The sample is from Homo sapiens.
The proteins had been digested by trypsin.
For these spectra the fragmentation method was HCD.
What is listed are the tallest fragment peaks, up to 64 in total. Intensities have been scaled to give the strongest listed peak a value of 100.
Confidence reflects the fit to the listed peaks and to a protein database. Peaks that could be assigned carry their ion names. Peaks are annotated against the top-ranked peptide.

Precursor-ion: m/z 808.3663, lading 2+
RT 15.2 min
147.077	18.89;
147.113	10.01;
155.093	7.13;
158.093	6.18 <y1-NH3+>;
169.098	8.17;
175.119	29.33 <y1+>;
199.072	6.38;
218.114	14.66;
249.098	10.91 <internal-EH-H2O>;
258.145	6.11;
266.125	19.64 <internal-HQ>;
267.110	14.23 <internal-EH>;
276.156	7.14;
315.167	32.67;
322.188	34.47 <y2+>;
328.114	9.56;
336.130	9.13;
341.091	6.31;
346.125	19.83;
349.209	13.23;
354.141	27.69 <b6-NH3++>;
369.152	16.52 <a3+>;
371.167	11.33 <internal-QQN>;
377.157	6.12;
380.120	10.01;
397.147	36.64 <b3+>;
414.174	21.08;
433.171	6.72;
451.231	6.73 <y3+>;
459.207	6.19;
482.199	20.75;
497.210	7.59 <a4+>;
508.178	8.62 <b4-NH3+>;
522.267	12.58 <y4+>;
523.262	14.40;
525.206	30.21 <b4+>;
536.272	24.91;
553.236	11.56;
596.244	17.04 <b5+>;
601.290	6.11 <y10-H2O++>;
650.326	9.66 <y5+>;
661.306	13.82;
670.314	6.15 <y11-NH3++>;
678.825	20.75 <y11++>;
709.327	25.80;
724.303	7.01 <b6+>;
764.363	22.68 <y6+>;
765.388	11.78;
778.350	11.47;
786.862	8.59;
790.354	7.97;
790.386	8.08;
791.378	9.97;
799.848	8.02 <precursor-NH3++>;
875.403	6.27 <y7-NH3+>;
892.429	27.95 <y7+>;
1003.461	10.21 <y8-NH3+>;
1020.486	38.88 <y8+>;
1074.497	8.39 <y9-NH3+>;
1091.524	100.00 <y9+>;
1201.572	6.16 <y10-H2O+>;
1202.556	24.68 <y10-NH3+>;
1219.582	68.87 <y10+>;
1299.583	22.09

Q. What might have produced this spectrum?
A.
1. [+43.0058]-SEHQAQQNQAEFR	0.99

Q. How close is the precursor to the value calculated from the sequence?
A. Compared with the calculated m/z (808.3640), the error amounts to +2.8 ppm.

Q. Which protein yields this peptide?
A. Leukocyte immunoglobulin-like receptor subfamily A member 2 (LILRA2, Q8N149), residues 369 to 381.

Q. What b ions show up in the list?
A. b3, b4, b5 and b6.